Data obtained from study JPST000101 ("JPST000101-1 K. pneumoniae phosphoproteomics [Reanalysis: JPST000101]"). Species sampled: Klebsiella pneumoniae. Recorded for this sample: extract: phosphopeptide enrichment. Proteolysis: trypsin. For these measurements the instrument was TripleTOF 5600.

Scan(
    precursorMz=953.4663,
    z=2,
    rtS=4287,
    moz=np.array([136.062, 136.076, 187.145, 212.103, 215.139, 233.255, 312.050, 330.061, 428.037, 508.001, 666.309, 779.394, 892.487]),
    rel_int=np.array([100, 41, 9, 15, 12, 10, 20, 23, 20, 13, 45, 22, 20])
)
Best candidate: ITSGPNWEEILGGEFEK
Estimated probability: 90%
Modified residues: none | Elemental formula: C86H128N20O29 | Calculated monoisotopic mass: 1904.9156 Da
Fragment assignments: a2 at 187.145; b2 at 215.139; y6 at 666.309; y7 at 779.394; y8 at 892.487